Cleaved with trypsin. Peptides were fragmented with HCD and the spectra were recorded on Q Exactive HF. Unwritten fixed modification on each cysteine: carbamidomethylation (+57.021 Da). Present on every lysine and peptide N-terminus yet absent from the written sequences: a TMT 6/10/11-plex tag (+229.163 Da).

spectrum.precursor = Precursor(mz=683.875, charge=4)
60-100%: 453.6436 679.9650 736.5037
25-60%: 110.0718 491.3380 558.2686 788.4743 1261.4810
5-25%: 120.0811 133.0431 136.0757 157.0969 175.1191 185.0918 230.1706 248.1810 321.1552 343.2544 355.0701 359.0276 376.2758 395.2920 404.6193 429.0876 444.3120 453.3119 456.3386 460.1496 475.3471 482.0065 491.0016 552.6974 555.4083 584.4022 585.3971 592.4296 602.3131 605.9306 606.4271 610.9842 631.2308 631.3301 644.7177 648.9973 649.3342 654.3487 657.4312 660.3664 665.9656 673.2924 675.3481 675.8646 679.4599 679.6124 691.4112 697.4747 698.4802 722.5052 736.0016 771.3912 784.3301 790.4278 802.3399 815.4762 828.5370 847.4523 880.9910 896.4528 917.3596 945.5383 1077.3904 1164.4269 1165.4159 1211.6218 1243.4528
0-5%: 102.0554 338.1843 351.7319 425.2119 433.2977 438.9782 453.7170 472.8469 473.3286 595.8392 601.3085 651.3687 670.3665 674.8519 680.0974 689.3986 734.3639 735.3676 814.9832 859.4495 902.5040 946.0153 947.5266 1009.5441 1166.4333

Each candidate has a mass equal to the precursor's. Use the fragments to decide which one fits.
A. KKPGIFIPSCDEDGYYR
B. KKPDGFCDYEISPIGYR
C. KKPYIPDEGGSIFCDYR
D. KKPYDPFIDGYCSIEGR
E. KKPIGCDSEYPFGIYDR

It is A, KKPGIFIPSCDEDGYYR.

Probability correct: 0.99
Labelled peaks: 102.0554: immonium E | 120.0811: immonium F | 133.0431: immonium C(cam) | 136.0757: immonium Y | 157.0969: internal PS-CO | 175.1191: y1 | 185.0918: internal PS | 230.1706: cleaved tag | 321.1552: y2-NH3 | 338.1843: y2 | 404.6193: b5+++ | 453.6436: b6+++ | 460.1496: internal PSCD | 472.8469: b2++ | 491.3380: b7+++ | 552.6974: b9+++ | 558.2686: y4 | 606.4271: b5++ | 673.2924: y5 | 679.6124: precursor-NH3++++ | 679.9650: b6++ | 736.5037: b7++ | 784.3301: y6-H2O | 802.3399: y6 | 828.5370: b9++ | 917.3596: y7 | 1077.3904: y8 | 1164.4269: y9 | 1261.4810: y10